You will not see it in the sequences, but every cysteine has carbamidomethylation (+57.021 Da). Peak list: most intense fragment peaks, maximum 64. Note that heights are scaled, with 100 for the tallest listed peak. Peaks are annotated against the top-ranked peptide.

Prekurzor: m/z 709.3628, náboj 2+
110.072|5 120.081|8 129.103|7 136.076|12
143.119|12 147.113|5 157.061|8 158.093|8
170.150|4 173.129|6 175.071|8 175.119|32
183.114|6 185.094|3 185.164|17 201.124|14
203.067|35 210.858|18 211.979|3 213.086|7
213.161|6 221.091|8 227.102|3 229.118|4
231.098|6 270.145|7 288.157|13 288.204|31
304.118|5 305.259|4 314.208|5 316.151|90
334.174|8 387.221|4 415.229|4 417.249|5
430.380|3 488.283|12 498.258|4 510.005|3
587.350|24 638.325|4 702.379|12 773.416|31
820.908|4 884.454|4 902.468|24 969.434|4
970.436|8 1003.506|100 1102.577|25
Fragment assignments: y1-NH3 = 158.093; internal VT-CO = 173.129; a2 = 175.071; y1 = 175.119; internal VT-H2O = 183.114; internal LV-CO = 185.164; internal VT = 201.124; b2 = 203.067; internal TE-H2O = 213.086; internal LV = 213.161; internal DL = 229.118; internal TE = 231.098; a3 = 288.157; y2 = 288.204; internal LVT = 314.208; b3 = 316.151; y3 = 417.249; y4 = 488.283; b5-H2O = 498.258; y5 = 587.350; y6 = 702.379; y7 = 773.416; y8-H2O = 884.454; y9 = 1003.506; y10 = 1102.577
ID: SDLVTEADVAELR, confident
Mods: none | Calculated monoisotopic mass: 1416.7096 Da | Explained intensity: 74% | Cleavages seen: 10 of 12 | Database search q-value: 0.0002 | Stretches of unproven order: S1-D2, T5-E6

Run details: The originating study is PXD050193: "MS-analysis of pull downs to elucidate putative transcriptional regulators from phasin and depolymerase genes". Sampled organism(s): Cupriavidus necator H16. Biotinylated promoter DNA on streptavidin magnetic beads pulled down proteins from French-press lysates. Eluates were separated by SDS-PAGE, then in-gel reduced, alkylated and trypsin-digested, and desalted on C18 StageTips. Analysis used a 50 cm C18 nanoLC column on a Q Exactive HF, DDA top10 HCD. Sample details: strain: Re2058/pCB113 (derived from H16); material: promoter pull-down eluate from crude protein extract; medium: mineral salts medium with canola oil and urea; treatment: promoter DNA pull-down. Proteins were proteolysed with trypsin. MS instrument: Q Exactive HF. Charge deconvolution was applied to those fragments whose charge was readable.